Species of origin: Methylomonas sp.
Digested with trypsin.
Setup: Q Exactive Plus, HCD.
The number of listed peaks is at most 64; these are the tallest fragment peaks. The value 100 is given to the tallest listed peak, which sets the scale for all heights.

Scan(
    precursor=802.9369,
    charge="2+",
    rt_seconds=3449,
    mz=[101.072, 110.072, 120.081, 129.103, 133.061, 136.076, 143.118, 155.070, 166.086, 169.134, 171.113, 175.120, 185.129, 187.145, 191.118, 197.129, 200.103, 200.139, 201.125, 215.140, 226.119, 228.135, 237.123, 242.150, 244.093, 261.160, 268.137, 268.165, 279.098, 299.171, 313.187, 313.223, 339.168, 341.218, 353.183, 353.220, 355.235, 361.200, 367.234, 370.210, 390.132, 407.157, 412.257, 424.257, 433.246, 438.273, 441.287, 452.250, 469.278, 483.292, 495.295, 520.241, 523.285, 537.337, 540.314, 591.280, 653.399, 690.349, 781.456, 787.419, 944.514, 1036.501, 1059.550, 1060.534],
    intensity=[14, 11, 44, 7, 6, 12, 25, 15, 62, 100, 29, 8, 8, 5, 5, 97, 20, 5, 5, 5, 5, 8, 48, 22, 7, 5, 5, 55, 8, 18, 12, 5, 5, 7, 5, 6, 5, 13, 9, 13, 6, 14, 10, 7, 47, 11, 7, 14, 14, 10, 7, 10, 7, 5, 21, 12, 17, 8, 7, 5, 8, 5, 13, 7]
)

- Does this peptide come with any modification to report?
  None to report.

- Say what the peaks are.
  - y1, 166.086
- y2, 237.123
- y4, 433.246
- b2, 171.113
- b3, 242.150
- b4, 370.210
- b5, 469.278
- b6, 540.314
- b7, 653.399
- b8, 781.456
- b9, 944.514
- b10, 1059.550
- b4-NH3, 353.183
- b5-NH3, 452.250
- b6-NH3, 523.285
- a2, 143.118
- int. PV-CO, 169.134
- int. IA, 185.129
- int. PV, 197.129
- int. AQ, 200.103
- int. QV-CO, 200.139
- int. QV, 228.135
- int. PVA, 268.165
- int. YD, 279.098
- int. AQV, 299.171
- int. IAQ, 313.187
- int. QYD, 407.157
- int. IAQV, 412.257
- int. LQYD, 520.241
- imm. Q, 101.072
- imm. F, 120.081
- imm. Y, 136.076

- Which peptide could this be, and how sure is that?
  1. GIAQVALQYDIPVAF (99%)

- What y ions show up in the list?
  y1, y2 and y4.